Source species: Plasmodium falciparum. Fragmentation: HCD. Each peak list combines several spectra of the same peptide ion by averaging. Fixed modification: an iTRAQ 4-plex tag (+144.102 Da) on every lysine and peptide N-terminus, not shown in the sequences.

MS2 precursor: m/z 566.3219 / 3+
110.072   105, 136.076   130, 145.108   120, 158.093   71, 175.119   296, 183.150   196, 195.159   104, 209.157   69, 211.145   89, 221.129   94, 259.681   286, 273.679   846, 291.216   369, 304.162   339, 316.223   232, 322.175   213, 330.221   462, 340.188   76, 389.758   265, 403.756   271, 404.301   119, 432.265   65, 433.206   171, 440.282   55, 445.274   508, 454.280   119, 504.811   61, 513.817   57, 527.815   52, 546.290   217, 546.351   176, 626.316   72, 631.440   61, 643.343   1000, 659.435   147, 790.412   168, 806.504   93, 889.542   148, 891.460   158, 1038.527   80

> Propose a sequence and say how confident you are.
{"KEIFTFPIEER": 0.99}

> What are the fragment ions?
145.108 (whole tag), 158.093 (y1-NH3), 175.119 (y1), 183.150 (internal-PI-CO), 209.157 (b1²⁺), 211.145 (internal-PI), 273.679 (b2²⁺), 304.162 (y2), 322.175 (y5²⁺), 330.221 (b3²⁺), 340.188 (internal-PIE), 403.756 (b4²⁺), 433.206 (y3), 445.274 (b5-H2O²⁺), 454.280 (b5²⁺), 527.815 (b6²⁺), 546.290 (y4), 546.351 (b2), 626.316 (y5-NH3), 631.440 (a3), 643.343 (y5), 659.435 (b3), 790.412 (y6), 806.504 (b4), 889.542 (b5-H2O), 891.460 (y7), 1038.527 (y8)

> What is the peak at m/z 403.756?
The peak at m/z 403.756 is the ion b4²⁺, which here means the first 4 residues (KEIF), charge 2+.

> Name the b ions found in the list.
b1, b2, b3, b4, b5 and b6.